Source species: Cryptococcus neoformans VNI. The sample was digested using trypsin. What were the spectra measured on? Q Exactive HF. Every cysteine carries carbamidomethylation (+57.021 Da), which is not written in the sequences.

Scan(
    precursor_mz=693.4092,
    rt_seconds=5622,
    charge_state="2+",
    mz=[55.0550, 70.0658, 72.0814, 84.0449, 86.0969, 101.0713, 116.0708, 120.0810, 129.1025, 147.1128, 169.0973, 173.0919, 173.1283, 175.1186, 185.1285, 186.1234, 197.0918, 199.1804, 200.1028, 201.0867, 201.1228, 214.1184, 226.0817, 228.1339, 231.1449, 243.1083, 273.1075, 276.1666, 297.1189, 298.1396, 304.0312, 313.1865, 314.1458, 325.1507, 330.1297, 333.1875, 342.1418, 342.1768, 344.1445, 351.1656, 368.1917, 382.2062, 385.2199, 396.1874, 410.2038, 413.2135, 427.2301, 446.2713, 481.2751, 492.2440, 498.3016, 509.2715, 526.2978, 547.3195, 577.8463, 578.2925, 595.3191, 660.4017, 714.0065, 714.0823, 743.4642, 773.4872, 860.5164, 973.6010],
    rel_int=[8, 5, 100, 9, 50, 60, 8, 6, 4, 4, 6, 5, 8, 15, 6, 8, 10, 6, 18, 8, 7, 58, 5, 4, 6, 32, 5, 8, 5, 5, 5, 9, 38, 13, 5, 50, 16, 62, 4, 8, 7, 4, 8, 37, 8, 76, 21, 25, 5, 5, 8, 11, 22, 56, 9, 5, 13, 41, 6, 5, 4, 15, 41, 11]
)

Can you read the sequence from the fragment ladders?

The precursor has m/z 693.4092 and charge 2+, which gives a neutral mass of 1384.804 Da.

y series, reading in from the C-terminus, initial value water plus a proton (19.018):
y1 175.1186: +156.1008 = R
y2 276.1666: +101.0480 = T
y3 333.1875: +57.0209 = G
y4 446.2713: +113.0838 = L/I
y5 547.3195: +101.0482 = T
y6 660.4017: +113.0822 = L/I
y7 773.4872: +113.0855 = L/I
y8 860.5164: +87.0292 = S
y9 973.6010: +113.0846 = L/I
Remainder from the last y ion to MH+: 412.21 = a stretch that the mass alone does not identify

b ladder as read from the N-terminus, with a proton (1.007) as the base:
b2 214.1184: +213.1111 = a gap that could be G + R, or N + V
b3 342.1768: +128.0584 = Q
b4 413.2135: +71.0367 = A
b5 526.2978: +113.0843 = L/I

Combined: <213.1111>QALSLLTLGTR. These steps give only the mass of each gap. Each L may be isoleucine.

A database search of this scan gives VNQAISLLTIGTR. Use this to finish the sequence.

VN weighs 213.111, for the gap of 213.1111.
The peptide's calculated mass is 1384.804 Da.

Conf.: 99%
Peak identities:
175.1186 → y1
276.1666 → y2
333.1875 → y3
446.2713 → y4
547.3195 → y5
660.4017 → y6
773.4872 → y7
860.5164 → y8
973.6010 → y9
214.1184 → b2
342.1768 → b3
413.2135 → b4
526.2978 → b5
577.8463 → y11-H2O++
197.0918 → b2-NH3
325.1507 → b3-NH3
396.1874 → b4-NH3
509.2715 → b5-NH3
595.3191 → b6-H2O
186.1234 → a2
385.2199 → a4
498.3016 → a5
173.1283 → int(IS-CO)
185.1285 → int(AI)
200.1028 → int(QA)
201.1228 → int(IS)
243.1083 → int(NQ)
313.1865 → int(QAI)
314.1458 → int(NQA)
427.2301 → int(NQAI)
72.0814 → immonium V
84.0449 → immonium Q-NH3
86.0969 → immonium L/I
101.0713 → immonium Q